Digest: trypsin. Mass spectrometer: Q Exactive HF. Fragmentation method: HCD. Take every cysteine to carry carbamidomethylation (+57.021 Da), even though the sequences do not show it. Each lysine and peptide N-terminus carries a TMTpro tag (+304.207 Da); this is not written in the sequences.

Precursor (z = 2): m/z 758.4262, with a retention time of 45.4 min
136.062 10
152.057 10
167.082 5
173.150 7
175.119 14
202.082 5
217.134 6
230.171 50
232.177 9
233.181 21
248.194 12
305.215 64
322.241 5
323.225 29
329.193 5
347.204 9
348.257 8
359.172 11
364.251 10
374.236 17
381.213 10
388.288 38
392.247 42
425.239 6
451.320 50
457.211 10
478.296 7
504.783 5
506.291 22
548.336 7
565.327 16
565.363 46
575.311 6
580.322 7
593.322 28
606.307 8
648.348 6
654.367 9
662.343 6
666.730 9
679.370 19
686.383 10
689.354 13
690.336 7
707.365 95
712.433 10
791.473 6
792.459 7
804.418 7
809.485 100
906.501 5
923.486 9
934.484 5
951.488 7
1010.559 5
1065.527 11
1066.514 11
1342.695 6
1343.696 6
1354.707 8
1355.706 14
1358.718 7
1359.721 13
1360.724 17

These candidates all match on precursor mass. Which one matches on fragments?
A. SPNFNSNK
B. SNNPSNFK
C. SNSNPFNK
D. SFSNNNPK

Result: C, SNSNPFNK.

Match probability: 99%
Peak assignments: 809.485 = y(4); 707.365 = b(4); 305.215 = intact tag; 451.320 = y(1); 565.363 = y(2); 392.247 = b(1); 593.322 = b(3); 506.291 = b(2); 679.370 = a(4); 565.327 = a(3); 689.354 = b(4)-H2O; 1065.527 = b(7); 359.172 = internal NPF; 364.251 = a(1); 712.433 = y(3); 923.486 = a(6); 548.336 = y(2)-NH3; 792.459 = y(4)-NH3; 690.336 = b(4)-NH3; 804.418 = b(5); 478.296 = a(2); 951.488 = b(6); 791.473 = y(4)-H2O; 575.311 = b(3)-H2O; 202.082 = internal NS; 1010.559 = y(6); 906.501 = y(5)-NH3